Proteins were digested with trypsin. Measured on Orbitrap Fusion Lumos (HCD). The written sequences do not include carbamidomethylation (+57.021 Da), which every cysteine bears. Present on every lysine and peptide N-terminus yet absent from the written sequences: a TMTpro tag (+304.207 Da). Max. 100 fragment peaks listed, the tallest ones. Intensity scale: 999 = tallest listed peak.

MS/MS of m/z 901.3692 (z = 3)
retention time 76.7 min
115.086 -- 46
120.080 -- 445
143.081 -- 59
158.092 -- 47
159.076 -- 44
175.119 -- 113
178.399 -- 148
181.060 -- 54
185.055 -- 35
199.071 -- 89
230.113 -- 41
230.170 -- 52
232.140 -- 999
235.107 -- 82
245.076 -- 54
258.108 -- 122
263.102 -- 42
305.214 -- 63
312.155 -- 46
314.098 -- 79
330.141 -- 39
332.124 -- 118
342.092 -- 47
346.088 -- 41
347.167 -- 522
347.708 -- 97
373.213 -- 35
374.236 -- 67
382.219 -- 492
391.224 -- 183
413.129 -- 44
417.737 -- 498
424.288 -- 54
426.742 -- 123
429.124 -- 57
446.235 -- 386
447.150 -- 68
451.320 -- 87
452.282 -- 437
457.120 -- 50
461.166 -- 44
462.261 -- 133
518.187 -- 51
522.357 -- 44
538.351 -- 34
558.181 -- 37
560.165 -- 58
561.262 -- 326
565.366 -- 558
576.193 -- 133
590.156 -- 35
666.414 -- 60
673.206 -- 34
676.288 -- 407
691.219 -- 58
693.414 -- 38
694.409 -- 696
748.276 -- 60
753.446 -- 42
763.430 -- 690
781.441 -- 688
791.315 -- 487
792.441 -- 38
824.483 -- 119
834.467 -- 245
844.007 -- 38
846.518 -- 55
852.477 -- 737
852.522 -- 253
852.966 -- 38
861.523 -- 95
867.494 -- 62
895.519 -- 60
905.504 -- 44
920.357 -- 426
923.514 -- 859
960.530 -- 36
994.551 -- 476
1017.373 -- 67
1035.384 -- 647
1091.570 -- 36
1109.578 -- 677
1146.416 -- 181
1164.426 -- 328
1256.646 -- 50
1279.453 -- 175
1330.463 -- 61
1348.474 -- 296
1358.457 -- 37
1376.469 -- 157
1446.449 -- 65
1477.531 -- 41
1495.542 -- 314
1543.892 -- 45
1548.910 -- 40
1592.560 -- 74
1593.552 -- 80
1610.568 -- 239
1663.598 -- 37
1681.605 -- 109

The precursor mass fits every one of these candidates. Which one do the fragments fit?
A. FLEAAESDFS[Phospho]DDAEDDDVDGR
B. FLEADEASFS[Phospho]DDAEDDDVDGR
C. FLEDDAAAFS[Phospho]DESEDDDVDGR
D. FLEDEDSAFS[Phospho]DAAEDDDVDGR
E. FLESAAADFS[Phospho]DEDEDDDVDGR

E = FLESAAADFS[Phospho]DEDEDDDVDGR.

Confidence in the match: firm
Peak annotations:
int(AA-CO): 115.086
F immonium: 120.080
int(AA): 143.081
y1-NH3: 158.092
int(SA): 159.076
y1: 175.119
int(SAA): 230.113
y2: 232.140
int(DF-CO): 235.107
int(DE): 245.076
int(AAD): 258.108
int(DF): 263.102
tag ion: 305.214
y3-NH3: 330.141
int(DDD): 346.088
y3: 347.167
a1: 424.288
y4: 446.235
b1: 452.282
y5: 561.262
b2: 565.366
a3: 666.414
y6: 676.288
b3: 694.409
y13-H3PO4²⁺: 748.276
a4: 753.446
b4-H2O: 763.430
b4: 781.441
y7: 791.315
a5: 824.483
b5-H2O: 834.467
b5: 852.477
a6: 895.519
b6-H2O: 905.504
y8: 920.357
b6: 923.514
b7: 994.551
y9-H2O: 1017.373
y9: 1035.384
b8-H2O: 1091.570
b8: 1109.578
y10-H2O: 1146.416
y10: 1164.426
b9: 1256.646
y11: 1279.453
y12-H3PO4: 1348.474
y12: 1446.449
y13-H3PO4: 1495.542
y14-H3PO4: 1610.568
y15-H3PO4: 1681.605